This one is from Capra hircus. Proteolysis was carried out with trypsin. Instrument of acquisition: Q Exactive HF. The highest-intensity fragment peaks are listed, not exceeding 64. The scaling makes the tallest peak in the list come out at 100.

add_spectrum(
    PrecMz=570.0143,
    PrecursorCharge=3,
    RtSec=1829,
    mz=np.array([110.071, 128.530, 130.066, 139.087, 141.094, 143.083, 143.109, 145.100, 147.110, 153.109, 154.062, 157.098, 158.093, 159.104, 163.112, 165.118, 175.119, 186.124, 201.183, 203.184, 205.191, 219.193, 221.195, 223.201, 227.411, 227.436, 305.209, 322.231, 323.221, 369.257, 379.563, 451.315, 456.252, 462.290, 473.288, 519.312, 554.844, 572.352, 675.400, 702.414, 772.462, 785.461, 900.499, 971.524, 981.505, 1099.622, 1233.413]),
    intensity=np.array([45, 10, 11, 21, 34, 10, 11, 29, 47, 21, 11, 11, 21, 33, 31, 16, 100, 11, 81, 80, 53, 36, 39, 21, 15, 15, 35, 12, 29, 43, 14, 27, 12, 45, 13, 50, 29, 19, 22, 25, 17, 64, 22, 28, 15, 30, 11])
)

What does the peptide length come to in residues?
Residue count: 10.

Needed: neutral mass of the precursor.
Multiplying (m/z − 1.00728) by 3 gives a neutral mass of 1707.021 Da.

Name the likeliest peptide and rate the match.
[iTRAQ8plex]-K[iTRAQ8plex]ADNVVNIAR
Confidence: 99%

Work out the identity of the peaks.
175.119 = y1 | 473.288 = y4 | 572.352 = y5 | 785.461 = y7 | 900.499 = y8 | 971.524 = y9 | 369.257 = b1(2+) | 462.290 = b3(2+) | 519.312 = b4(2+) | 675.400 = b7(2+) | 158.093 = y1-NH3 | 456.252 = y4-NH3

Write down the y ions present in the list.
y1, y4, y5, y7, y8 and y9.